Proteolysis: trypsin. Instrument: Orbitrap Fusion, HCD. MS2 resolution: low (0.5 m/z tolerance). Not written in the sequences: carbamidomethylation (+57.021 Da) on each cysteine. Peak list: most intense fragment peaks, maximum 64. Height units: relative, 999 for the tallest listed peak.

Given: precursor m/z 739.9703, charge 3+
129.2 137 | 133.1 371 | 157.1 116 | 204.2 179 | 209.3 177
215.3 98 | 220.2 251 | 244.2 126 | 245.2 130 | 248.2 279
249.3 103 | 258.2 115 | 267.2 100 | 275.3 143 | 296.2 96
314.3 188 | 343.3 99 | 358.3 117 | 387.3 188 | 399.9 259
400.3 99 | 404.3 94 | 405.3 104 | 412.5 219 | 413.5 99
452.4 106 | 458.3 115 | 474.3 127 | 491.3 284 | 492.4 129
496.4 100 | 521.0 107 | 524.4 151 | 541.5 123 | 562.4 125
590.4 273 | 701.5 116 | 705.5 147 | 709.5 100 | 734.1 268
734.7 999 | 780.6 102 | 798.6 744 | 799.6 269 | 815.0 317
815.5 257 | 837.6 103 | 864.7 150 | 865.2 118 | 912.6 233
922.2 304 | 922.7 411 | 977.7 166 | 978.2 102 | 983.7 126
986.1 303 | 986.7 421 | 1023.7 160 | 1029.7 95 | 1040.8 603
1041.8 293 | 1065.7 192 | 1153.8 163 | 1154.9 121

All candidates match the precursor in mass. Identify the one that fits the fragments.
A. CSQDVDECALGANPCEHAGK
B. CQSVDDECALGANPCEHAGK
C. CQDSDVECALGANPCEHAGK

Option A. Matches (b and y ions) = 23 for A, 19 for B and 19 for C.

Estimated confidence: almost certain
Peak annotations: a1 133.1, y2 204.2, a2 220.2, b2 248.2, y3 275.3, y7^2+ 399.9, y4 412.5, b4-NH3 474.3, b4 491.3, y10^2+ 521.0, y5 541.5, a5 562.4, b5 590.4, y6 701.5, b6 705.5, precursor-H2O^3+ 734.1, y7 798.6, y7 isotope 799.6, y15^2+ 815.0, y16^2+ 864.7, y8 912.6, y17^2+ 922.2, y9 983.7, y18^2+ 986.1, y19^2+ 1029.7, y10 1040.8, y10 isotope 1041.8, b9 1065.7, y11 1153.8, y11 isotope 1154.9